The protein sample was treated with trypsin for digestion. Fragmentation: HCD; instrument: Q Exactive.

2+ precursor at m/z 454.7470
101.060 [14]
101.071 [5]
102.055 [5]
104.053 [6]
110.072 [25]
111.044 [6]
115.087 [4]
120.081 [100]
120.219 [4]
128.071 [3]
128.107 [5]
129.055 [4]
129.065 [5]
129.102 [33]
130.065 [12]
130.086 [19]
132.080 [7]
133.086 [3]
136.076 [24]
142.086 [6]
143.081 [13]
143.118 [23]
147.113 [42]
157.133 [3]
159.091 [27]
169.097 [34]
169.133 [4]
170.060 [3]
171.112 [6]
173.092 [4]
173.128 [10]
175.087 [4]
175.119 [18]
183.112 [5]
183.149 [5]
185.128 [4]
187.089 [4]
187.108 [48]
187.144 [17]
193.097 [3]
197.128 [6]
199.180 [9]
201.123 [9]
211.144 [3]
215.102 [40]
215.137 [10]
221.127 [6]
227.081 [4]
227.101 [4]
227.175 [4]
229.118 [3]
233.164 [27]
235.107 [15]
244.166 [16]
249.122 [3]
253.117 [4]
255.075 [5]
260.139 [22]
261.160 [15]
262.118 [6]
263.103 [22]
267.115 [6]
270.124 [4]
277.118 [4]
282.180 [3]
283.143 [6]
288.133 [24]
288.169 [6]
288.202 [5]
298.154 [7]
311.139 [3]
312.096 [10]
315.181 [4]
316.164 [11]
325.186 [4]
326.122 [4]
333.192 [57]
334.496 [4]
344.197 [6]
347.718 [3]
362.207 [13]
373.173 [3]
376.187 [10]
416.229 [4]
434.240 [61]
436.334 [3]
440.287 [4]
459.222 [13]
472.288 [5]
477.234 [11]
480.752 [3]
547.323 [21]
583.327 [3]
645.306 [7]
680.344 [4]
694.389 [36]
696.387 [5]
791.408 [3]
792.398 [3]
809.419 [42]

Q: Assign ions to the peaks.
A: Imm-F (120.08), y3 (434.24), y2 (333.19), a2 (187.11), y1 (147.11), y6 (809.42), b2 (215.10), y5 (694.39), y1-H2O (129.10), int. FI-CO (233.16), Imm-W (159.09), int. TW (288.13), int. DF (263.10), int. TW-CO (260.14), y4 (547.32), y1-NH3 (130.09), int. IT-CO (187.14), int. DF-CO (235.11), int. FI (261.16), int. FIT (362.21), y2-NH3 (316.16), int. DFIT (477.23), int. DFI (376.19), int. IT (215.14), int. IT-H2O (197.13), int. FIT-H2O (344.20), y2-H2O (315.18), int. TW-H2O (270.12), y3-H2O (416.23), y6-NH3 (792.40), y6-H2O (791.41)

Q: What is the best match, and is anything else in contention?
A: VDFITWK (confidence 99%)

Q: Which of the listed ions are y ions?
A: y1, y2, y3, y4, y5 and y6.